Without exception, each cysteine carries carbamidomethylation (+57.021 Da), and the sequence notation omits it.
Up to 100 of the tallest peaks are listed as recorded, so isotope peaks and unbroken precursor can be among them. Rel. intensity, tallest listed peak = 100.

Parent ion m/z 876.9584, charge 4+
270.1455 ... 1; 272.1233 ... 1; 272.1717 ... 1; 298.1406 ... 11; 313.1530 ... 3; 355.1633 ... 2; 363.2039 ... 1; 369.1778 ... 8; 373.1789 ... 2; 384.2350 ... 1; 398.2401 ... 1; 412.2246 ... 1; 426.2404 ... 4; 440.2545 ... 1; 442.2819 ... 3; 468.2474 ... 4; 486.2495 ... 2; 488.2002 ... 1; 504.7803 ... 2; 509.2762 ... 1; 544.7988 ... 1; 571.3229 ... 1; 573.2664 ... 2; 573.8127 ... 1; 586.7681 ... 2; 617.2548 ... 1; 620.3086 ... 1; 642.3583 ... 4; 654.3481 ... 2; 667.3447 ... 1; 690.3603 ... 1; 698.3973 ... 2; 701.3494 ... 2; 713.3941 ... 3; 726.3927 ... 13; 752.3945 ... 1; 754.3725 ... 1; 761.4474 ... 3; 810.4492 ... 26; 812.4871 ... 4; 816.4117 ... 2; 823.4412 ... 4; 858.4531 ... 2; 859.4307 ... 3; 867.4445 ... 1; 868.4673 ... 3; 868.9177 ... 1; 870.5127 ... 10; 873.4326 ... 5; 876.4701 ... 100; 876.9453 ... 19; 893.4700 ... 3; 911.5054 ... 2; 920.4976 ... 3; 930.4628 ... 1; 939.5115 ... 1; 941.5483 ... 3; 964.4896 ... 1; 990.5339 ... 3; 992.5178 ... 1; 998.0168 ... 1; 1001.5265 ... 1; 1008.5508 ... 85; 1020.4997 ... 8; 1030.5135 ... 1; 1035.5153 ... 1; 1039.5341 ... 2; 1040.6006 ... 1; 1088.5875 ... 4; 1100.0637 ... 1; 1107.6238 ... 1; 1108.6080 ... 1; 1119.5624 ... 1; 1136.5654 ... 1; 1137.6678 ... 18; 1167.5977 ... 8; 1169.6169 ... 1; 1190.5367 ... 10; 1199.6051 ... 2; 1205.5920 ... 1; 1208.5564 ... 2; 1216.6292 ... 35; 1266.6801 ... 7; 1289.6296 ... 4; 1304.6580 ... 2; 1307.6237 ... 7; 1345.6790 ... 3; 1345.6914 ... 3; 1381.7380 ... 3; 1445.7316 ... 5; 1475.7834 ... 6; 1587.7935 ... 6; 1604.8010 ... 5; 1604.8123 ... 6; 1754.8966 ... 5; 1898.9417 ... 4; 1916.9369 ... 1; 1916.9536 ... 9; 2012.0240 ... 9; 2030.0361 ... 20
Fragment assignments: y2 272.17, y4 442.28, y5 571.32, y6 642.36, y7 713.39, y8 810.45, y9 911.51, y10 1008.55, y10++ 504.78, y11 1107.62, y13++ 654.35, y15 1475.78, y21++ 1001.53, b3 384.24, b7 726.39, b8 823.44, b8++ 412.22, b9 920.50, b10++ 509.28, b11 1088.59, b11++ 544.80, b13 1216.63, b14 1345.69, b16++ 752.39, b17 1604.80, b21 1916.95, b22 2030.04, b26++ 1199.61, y9-H2O 893.47, y10-H2O 990.53, y21-H2O++ 992.52, y24-NH3++ 1136.57, b17-NH3 1587.79, b21-H2O 1898.94, b22-H2O 2012.02, a7 698.40, int. TPA 270.15, int. PSS 272.12, int. PAE 298.14, int. PSGA 313.15, int. APPP 363.20, int. PAEA 369.18, int. PAEAV 468.25
Candidates, best first: {"LNRPSSAPPPAGAETGTPSGALPAEAVPTPAAEGIPR": 0.99}
Chemical formula: C152H246N44O51
Calculated mass: 3503.8009 Da
Intensity explained: 51%
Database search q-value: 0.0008
From protein: Uncharacterized protein (SRIMR7_21585, A0ABY3Z4Q3)
Protein's organism: Streptomyces rimosus
Precursor neutral mass: 3503.804 Da

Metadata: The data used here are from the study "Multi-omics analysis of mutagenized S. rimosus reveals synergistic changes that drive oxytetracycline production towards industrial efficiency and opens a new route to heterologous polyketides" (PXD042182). In terms of species, the sample is from Streptomyces rimosus subsp. rimosus. Digestion protease: trypsin. The mass spectrometer used for acquisition was Q Exactive HF. The peak lists were processed by MaxQuant, which moves fragments of known charge to their 1+ m/z.